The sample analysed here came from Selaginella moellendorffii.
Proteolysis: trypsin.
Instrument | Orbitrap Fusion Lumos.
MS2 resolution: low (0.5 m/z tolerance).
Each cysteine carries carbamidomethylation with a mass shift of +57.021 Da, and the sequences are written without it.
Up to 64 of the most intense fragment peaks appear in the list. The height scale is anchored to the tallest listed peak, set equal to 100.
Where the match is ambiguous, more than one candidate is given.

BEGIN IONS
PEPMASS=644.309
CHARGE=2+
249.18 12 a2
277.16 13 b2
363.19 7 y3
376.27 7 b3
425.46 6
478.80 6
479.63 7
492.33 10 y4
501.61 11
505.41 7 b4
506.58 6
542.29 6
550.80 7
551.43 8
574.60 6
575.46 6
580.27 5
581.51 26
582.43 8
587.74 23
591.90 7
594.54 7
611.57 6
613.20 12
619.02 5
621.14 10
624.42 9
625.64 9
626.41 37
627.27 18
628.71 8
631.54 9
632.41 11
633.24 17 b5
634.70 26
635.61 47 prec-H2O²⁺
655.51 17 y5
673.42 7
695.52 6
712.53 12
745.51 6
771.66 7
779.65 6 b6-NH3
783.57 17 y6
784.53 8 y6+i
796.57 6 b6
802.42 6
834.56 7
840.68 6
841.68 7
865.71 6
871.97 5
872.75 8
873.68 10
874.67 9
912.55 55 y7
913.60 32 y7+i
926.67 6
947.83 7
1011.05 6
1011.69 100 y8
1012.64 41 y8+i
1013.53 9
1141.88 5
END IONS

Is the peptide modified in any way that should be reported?
The answer is no.

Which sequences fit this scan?
#1 LYVEQYETDK | 0.99

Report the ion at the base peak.
m/z 1011.69, ion y8, the last 8 residues (VEQYETDK), charge 1+.